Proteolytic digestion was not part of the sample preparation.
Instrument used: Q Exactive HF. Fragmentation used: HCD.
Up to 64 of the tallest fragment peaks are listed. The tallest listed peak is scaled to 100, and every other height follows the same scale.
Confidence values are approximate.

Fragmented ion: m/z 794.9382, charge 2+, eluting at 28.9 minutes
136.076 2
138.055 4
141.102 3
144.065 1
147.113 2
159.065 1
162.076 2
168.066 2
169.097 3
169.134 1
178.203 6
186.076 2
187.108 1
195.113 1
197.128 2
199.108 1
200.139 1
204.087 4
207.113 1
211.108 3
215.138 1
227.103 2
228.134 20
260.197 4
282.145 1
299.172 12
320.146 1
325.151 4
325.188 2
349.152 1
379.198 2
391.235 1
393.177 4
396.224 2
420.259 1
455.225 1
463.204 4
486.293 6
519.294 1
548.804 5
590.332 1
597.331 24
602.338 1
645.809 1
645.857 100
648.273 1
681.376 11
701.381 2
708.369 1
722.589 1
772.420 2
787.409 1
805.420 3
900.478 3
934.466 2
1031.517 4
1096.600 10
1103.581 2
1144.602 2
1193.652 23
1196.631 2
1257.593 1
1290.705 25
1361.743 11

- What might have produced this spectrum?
  VQAPPPVQASQPEIK
Certainty: confident

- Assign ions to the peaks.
  141.102 [int AP-CO], 147.113 [y1], 169.097 [int AP], 169.134 [int PV-CO], 195.113 [int PP], 197.128 [int PV], 199.108 [int PE-CO], 200.139 [a2], 211.108 [b2-NH3], 227.103 [int PE], 228.134 [b2], 260.197 [y2], 282.145 [b3-NH3], 299.172 [b3], 325.188 [int PVQ], 379.198 [b4-NH3], 391.235 [int PPPV], 396.224 [b4], 486.293 [y4], 519.294 [int PPPVQ], 548.804 [y10++], 590.332 [b6], 597.331 [y11++], 645.857 [y12++], 681.376 [y13++], 701.381 [y6], 772.420 [y7], 900.478 [y8], 1096.600 [y10], 1103.581 [b11], 1193.652 [y11], 1290.705 [y12], 1361.743 [y13]